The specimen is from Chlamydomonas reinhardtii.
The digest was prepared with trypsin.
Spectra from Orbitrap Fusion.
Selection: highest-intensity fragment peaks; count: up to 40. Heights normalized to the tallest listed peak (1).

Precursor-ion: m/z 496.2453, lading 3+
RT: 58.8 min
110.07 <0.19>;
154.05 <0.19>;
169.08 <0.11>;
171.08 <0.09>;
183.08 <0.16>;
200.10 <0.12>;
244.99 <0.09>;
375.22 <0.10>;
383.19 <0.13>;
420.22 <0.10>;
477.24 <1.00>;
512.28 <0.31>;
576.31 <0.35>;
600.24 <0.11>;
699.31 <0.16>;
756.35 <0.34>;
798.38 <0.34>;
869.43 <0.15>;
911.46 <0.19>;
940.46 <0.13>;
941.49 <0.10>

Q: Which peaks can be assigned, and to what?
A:
375.22  y(3) +LDK
512.28  y(4) +H
756.35  y(6) +DE
869.43  y(7) +I
940.46  y(8) +A
200.10  b(2) +AQ
183.08  b(2)-NH3
110.07  immonium H

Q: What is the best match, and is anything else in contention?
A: AQSM[Oxidation]LAIDEHLDK
Conf.: 99%

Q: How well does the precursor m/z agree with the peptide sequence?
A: A theoretical m/z of 496.2451 puts the error at +0.5 ppm.

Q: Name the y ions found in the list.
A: y3, y4, y6, y7 and y8.